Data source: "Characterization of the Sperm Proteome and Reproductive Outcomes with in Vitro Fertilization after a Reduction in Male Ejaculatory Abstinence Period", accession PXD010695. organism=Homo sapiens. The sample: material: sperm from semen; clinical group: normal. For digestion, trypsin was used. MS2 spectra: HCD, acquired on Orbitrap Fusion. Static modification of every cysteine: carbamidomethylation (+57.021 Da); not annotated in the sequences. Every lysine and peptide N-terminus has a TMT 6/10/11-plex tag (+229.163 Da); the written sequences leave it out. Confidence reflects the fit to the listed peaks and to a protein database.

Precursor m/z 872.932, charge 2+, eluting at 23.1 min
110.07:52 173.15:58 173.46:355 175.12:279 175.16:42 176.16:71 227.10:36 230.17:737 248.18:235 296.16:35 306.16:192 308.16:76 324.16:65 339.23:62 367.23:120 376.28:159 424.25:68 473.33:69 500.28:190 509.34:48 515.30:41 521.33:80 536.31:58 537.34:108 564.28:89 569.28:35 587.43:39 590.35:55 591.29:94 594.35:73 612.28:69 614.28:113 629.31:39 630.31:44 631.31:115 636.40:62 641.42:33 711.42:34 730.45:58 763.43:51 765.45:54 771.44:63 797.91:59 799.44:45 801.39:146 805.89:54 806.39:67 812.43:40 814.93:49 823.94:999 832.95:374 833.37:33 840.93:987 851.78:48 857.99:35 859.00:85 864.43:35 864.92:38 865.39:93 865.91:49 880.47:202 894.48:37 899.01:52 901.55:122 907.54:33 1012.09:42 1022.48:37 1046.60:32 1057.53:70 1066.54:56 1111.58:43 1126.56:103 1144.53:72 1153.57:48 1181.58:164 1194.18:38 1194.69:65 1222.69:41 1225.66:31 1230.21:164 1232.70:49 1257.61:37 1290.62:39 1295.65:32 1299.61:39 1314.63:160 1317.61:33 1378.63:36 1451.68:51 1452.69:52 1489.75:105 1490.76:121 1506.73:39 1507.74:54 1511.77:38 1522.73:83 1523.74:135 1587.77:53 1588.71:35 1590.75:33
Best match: HGIVEDWDLM[Oxidation]ER
Estimated probability: 0.99
Alternatives: none in contention
Chemical formula: C73[13C]4H118N19[15N]O24S | Monoisotopic mass: 1743.8453 Da | Matched intensity: 38% | Protein: Actin-related protein 3 (ACTR3, P61158) | Protein positions: 80-91 | Precursor neutral mass: 1743.849 Da | Order taken from the database: L9-E11
Peak assignments:
840.93: precursor-CH4SO++
230.17: cleaved tag
175.12: y1
880.47: b6
500.28: y4-CH4SO
1181.58: b8
1314.63: y11-CH4SO
801.39: y6-CH4SO
367.23: b1
537.34: b3
591.29: b8++
865.39: y6
564.28: y4
1144.53: y9-CH4SO
424.25: b2
636.40: b4
339.23: a1
1066.54: b7
765.45: b5
110.07: imm. H
509.34: a3
1257.61: y10-CH4SO
1378.63: y11